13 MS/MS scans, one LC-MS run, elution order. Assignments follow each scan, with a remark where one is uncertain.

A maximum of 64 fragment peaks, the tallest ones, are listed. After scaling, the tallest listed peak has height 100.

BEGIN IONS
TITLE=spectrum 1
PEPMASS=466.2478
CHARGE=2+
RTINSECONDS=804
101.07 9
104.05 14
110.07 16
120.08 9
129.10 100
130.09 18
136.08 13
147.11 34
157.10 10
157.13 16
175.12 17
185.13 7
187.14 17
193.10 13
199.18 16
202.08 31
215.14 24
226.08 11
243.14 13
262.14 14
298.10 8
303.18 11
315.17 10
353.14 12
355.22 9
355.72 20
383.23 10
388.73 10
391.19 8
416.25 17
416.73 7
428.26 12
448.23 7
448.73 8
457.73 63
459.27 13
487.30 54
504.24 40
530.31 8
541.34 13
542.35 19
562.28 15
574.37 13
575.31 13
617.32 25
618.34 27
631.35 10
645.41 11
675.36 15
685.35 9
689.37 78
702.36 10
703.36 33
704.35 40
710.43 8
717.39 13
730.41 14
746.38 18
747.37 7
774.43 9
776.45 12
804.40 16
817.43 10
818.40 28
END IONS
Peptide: SNLIGNADK, likely
Neutral mass: 930.481 Da
Fragment matches: 129.10 [y1-H2O], 130.09 [y1-NH3], 147.11 [y1], 202.08 [b2], 262.14 [y2], 315.17 [b3], 457.73 [precursor-NH3++], 504.24 [y5], 617.32 [y6], 730.41 [y7]

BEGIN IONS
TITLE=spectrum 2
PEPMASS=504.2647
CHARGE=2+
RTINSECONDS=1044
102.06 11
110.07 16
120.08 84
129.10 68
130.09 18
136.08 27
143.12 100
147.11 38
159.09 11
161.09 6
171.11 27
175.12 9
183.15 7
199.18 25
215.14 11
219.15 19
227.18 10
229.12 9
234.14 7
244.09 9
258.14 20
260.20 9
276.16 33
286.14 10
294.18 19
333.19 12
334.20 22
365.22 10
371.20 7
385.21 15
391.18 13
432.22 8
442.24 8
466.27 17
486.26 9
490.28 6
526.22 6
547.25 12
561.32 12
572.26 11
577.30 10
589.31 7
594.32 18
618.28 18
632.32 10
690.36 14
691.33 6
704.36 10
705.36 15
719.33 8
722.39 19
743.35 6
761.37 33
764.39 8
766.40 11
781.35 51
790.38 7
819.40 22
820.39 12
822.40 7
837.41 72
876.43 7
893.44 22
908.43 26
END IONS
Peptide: GLDQQTAFK, confident
PTMs: none
Precursor error: +6.4 ppm
Intensity explained: 50%
Protein: Putative DNA polymerase III, delta subunit (Celly_1339, F0RHC5)
Neutral mass: 1006.515 Da
Fragment matches: 120.08 [immonium F], 129.10 [y1-H2O], 130.09 [y1-NH3], 143.12 [a2], 147.11 [y1], 171.11 [b2], 229.12 [internal LD], 244.09 [internal DQ], 258.14 [a3], 286.14 [b3], 294.18 [y2], 365.22 [y3], 466.27 [y4], 577.30 [y5-NH3], 594.32 [y5], 705.36 [y6-NH3], 722.39 [y6], 819.40 [y7-H2O], 820.39 [y7-NH3], 837.41 [y7]
Another precursor seems to contribute: ILYADAEGR (2+, m/z 504.26): 175.12 [y1], 227.18 [b2], 432.22 [y4], 547.25 [y5], 618.28 [y6], 781.35 [y7]

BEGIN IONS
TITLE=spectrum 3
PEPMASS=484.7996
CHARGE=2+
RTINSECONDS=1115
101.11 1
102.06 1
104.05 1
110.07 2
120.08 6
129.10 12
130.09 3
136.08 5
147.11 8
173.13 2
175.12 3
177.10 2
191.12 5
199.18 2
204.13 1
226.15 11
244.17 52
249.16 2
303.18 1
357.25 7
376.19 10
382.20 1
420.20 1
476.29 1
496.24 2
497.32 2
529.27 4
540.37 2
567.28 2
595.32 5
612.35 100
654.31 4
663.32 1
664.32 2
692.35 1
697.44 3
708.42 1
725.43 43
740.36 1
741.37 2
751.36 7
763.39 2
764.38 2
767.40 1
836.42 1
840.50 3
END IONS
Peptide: KHLLSKDK, unlikely
Neutral mass: 967.585 Da
Fragment matches: 101.11 [a1], 110.07 [immonium H], 129.10 [y1-H2O], 130.09 [y1-NH3], 147.11 [y1], 476.29 [precursor-NH3++], 840.50 [y7]

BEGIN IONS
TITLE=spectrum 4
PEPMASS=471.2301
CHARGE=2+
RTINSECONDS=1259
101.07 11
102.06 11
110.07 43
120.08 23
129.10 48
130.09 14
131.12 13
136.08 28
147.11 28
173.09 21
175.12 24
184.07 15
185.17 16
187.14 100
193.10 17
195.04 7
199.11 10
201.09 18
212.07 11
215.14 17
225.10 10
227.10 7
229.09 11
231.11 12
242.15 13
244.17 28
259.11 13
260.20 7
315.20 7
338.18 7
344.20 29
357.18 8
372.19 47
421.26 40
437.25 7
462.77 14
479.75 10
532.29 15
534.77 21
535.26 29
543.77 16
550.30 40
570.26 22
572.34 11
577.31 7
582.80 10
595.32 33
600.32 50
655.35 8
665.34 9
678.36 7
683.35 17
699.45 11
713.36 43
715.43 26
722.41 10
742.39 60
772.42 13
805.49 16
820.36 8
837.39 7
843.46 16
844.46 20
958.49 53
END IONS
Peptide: no confident match
Neutral mass: 940.446 Da

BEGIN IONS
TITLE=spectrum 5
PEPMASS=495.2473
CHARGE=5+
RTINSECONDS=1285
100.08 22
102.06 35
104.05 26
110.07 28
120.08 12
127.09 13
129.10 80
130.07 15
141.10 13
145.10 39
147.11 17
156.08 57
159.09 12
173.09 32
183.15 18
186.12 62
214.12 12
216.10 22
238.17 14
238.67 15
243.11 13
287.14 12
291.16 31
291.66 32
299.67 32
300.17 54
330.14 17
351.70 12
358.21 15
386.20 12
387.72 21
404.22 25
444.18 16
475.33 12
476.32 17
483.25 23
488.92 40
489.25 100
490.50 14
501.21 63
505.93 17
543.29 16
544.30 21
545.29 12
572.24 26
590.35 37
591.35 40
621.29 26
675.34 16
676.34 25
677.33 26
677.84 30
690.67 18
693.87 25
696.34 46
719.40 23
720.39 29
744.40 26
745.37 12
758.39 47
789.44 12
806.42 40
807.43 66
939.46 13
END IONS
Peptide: unknown
Neutral mass: 2471.200 Da

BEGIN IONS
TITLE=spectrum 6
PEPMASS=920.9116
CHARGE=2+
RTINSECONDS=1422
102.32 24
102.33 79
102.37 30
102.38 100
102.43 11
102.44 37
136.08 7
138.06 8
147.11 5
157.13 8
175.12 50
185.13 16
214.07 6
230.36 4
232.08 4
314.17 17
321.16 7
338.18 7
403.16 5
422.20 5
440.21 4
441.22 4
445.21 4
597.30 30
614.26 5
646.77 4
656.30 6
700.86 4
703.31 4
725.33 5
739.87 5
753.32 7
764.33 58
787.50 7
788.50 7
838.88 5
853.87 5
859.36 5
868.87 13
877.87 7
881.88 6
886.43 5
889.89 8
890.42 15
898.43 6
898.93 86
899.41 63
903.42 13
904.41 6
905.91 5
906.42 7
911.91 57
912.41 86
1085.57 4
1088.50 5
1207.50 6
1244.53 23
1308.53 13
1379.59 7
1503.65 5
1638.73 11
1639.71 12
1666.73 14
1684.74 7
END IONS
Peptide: no reliable match
Neutral mass: 1839.809 Da

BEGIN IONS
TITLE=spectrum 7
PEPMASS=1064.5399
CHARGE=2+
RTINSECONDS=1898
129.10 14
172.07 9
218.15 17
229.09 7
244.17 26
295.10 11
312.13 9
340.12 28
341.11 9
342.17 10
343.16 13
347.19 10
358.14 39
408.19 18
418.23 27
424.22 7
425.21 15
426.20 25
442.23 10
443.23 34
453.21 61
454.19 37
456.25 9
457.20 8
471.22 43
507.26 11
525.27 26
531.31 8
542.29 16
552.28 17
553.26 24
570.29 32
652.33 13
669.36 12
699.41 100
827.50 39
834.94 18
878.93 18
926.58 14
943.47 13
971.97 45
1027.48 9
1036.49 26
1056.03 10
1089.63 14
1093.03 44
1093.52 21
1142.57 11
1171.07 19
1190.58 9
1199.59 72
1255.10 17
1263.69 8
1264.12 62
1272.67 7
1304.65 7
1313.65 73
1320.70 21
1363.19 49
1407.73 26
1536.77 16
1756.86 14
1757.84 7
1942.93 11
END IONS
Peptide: not identified
Neutral mass: 2127.065 Da

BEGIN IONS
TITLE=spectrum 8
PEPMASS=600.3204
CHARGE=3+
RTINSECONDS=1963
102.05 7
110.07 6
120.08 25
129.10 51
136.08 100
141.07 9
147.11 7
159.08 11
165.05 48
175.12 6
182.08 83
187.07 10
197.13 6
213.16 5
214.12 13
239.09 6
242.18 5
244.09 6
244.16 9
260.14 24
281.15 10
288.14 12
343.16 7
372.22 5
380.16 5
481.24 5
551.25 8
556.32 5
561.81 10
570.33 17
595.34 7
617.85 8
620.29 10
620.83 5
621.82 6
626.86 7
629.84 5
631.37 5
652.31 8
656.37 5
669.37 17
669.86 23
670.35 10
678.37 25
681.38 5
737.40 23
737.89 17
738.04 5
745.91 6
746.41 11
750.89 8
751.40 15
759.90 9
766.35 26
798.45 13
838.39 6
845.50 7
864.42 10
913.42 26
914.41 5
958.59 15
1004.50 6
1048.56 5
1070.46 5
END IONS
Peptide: none found
Neutral mass: 1797.939 Da

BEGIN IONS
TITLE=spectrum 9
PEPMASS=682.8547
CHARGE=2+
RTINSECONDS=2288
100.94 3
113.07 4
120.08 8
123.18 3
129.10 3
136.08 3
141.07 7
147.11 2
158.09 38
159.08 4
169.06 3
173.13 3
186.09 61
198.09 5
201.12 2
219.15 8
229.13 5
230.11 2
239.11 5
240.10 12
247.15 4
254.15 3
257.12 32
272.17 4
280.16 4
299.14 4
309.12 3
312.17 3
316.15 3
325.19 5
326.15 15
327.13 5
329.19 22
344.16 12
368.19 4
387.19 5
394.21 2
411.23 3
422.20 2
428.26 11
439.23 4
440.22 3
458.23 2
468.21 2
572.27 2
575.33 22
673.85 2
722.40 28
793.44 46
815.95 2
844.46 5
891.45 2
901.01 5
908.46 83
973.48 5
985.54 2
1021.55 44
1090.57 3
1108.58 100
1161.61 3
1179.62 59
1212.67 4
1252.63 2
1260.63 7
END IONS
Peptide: ATGNLGGWVQFSK, possible
Neutral mass: 1363.695 Da
Fragment matches: 120.08 [immonium F], 129.10 [y1-H2O], 147.11 [y1], 230.11 [b3], 326.15 [b4-H2O], 327.13 [b4-NH3], 344.16 [b4], 439.23 [b5-H2O], 440.22 [b5-NH3], 673.85 [precursor-H2O++], 908.46 [y8], 1021.55 [y9]

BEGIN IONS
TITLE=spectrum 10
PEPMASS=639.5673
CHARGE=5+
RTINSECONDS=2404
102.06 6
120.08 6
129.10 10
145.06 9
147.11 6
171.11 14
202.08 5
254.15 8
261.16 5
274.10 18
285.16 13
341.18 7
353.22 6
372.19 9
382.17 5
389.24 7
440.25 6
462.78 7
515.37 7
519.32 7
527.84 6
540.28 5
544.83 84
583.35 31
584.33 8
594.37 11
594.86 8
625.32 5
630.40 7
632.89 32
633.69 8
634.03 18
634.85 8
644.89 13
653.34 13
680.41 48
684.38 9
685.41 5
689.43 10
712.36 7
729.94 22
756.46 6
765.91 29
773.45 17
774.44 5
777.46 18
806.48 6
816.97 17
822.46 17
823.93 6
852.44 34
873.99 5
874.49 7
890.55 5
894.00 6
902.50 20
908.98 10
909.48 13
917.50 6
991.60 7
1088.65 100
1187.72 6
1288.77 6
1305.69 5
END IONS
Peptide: no confident match
Neutral mass: 3192.800 Da
Seems to contain ions of: LGNSSVATVPTLFDLVKR (3+, m/z 639.70): 171.11 [b2], 285.16 [b3], 372.19 [b4], 515.37 [y4], 777.46 [y6], 890.55 [y7], 991.60 [y8], 1088.65 [y9], 1187.72 [y10], 1288.77 [y11]

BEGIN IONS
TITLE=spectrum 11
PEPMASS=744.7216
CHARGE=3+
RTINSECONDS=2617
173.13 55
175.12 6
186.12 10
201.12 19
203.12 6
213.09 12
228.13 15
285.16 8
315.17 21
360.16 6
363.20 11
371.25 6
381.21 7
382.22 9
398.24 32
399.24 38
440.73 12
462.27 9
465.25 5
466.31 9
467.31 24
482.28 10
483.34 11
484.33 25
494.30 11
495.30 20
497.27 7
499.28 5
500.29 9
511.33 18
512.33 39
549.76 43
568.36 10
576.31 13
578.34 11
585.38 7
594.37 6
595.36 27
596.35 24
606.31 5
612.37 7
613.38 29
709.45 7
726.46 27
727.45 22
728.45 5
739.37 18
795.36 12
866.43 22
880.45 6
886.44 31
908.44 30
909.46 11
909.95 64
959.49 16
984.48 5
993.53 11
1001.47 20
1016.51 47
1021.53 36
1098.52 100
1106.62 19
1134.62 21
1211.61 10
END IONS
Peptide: not identified
Neutral mass: 2231.143 Da

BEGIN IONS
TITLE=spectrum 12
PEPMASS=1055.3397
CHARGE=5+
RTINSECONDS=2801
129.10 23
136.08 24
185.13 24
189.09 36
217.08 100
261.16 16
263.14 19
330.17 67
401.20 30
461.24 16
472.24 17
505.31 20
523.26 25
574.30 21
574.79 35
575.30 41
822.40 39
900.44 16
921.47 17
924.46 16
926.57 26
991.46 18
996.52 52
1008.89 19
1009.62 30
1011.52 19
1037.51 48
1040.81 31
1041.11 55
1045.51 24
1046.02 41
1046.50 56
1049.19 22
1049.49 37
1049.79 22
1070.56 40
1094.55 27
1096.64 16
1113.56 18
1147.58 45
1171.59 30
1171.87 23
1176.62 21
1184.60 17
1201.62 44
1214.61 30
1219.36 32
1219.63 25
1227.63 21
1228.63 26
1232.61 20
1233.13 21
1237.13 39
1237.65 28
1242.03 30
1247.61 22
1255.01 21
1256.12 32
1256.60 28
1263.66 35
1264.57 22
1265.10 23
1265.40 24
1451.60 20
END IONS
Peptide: unidentified
Neutral mass: 5271.662 Da

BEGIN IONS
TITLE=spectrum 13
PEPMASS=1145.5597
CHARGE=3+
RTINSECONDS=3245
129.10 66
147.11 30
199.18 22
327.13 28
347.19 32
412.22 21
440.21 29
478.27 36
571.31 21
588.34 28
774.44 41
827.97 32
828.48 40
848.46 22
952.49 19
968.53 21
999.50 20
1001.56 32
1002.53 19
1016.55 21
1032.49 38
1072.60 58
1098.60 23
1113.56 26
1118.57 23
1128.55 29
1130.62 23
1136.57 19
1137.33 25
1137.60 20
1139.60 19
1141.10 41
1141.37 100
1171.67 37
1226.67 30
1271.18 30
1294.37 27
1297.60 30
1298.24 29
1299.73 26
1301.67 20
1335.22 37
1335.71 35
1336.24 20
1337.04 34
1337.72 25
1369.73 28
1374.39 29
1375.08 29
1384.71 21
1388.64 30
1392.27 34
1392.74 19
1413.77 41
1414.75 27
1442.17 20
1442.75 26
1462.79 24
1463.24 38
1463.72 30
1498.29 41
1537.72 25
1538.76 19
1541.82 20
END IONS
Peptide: unidentified
Neutral mass: 3433.657 Da

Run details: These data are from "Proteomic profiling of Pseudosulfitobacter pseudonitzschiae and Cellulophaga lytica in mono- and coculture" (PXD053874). Species in the dataset: Cellulophaga lytica and Pseudosulfitobacter pseudonitzschiae. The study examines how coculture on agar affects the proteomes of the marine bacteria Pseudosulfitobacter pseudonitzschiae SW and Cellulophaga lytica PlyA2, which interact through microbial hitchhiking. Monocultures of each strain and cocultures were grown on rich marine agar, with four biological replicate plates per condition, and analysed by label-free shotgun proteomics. The protease here was trypsin. The measurements used Orbitrap Exploris 480 as the mass spectrometer and HCD for fragmentation.